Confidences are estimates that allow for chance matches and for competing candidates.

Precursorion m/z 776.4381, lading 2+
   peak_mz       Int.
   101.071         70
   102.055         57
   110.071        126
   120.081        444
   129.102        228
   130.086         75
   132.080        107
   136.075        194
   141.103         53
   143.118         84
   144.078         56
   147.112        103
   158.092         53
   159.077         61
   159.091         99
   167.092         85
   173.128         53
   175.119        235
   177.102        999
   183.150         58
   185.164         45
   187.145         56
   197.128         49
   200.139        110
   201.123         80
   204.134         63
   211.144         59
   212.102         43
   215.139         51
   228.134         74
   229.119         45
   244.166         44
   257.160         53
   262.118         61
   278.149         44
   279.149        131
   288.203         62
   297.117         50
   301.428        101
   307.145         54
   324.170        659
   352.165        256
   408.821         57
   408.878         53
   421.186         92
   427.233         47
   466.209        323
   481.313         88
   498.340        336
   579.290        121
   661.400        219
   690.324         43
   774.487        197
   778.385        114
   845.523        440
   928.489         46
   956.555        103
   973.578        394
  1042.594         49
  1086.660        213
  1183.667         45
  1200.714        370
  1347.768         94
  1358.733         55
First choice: [+57.0215]-FFNLQALYPLLR
Posterior probability: 80%
Precursor neutral mass: 1550.862 Da
Fragment ions: 175.12 -> y1, 288.20 -> y2, 498.34 -> y4, 661.40 -> y5, 774.49 -> y6, 845.52 -> y7, 973.58 -> y8, 1086.66 -> y9, 1200.71 -> y10, 1347.77 -> y11, 352.17 -> b2, 466.21 -> b3, 579.29 -> b4, 778.39 -> b6, 158.09 -> y1-NH3, 481.31 -> y4-NH3, 956.56 -> y8-NH3, 1183.67 -> y10-NH3, 690.32 -> b5-NH3, 177.10 -> a1, 324.17 -> a2, 183.15 -> int. PL-CO, 200.14 -> int. NL-CO, 211.14 -> int. PL, 228.13 -> int. NL, 262.12 -> int. FN, 101.07 -> immonium Q, 120.08 -> immonium F, 136.08 -> immonium Y

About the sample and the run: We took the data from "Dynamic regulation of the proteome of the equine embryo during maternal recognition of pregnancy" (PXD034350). Material from Equus caballus was analysed. Sample details: material: embryo (conceptus). Cleavage enzyme: trypsin. Fragmentation: HCD; instrument: Q Exactive HF.